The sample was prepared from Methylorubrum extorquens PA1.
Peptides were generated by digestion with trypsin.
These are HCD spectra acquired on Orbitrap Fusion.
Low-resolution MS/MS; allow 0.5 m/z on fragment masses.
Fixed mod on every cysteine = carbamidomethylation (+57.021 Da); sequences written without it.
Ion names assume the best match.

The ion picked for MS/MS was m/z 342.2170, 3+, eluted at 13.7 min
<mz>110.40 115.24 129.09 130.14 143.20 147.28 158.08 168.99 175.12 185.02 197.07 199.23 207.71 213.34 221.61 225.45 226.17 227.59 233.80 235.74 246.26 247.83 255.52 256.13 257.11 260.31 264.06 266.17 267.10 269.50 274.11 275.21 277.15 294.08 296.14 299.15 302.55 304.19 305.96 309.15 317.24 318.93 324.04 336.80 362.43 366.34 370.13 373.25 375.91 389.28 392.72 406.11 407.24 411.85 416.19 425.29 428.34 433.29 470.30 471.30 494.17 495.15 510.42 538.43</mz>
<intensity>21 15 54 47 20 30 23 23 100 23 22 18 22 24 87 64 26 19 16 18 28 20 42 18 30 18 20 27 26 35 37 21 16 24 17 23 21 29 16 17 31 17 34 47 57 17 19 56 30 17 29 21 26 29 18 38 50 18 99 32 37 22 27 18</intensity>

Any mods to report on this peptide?
No, none to report.

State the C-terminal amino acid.
R, arginine.

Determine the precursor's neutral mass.
1023.629 Da, found by subtracting 1.00728 from the m/z and multiplying the difference by 3.

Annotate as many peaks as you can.
m/z 175.12: y1+ +R
m/z 274.11: y2+ +V
m/z 373.25: y3+ +V
m/z 470.30: y4+ +P
m/z 235.74: y4++
m/z 221.61: b3++ +ERR
m/z 471.30: y4+ M+1

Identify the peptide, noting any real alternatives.
ERRLPVVR - firm

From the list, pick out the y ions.
y1, y2, y3 and y4.

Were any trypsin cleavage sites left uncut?
Yes, 2; the enzyme did not cut after R2 and R3.